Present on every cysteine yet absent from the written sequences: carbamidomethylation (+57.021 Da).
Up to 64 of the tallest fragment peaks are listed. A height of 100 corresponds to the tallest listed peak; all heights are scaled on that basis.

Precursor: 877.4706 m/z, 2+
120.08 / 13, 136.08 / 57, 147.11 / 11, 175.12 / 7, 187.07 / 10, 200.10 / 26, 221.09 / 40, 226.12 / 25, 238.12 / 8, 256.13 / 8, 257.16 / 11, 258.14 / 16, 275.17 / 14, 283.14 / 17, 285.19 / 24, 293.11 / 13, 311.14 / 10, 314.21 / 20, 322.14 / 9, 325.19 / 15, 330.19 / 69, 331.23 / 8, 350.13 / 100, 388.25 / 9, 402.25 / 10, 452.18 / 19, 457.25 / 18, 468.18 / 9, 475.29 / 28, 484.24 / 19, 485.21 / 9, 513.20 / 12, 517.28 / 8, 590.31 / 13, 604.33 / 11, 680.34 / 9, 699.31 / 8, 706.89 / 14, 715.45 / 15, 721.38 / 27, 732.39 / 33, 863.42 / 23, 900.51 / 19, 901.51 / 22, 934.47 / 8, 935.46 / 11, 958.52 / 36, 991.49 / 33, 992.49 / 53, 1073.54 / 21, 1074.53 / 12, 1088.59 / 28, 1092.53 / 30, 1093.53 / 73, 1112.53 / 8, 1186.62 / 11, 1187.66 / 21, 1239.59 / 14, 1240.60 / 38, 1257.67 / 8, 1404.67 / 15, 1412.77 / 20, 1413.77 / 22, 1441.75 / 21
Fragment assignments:
147.11  y1+ +K
331.23  y3+ +AL
590.31  y6+ +GSN(+0.98)
958.52  y10+
1073.54  y11+ +D
1186.62  y12+ +I
1257.67  y13+ +A
1441.75  y15+ +PS
721.38  y15++
200.10  b3+ +AAG
314.21  y3-NH3+
Peptide matches: {"AAGLPSAIDGPTIGSN(+0.98)ALK": 0.95}
Mass error: +0.5 ppm
Matched intensity: 15%
Protein's organism: Mycobacterium tuberculosis

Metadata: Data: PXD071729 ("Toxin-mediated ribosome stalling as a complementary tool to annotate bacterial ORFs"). Origin (species): Mycobacterium tuberculosis H37Rv. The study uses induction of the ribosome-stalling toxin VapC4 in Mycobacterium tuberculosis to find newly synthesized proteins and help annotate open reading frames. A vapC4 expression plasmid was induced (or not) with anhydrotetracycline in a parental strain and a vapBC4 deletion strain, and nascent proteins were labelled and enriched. The peptides come from proteins digested with trypsin. Measured on Orbitrap Eclipse.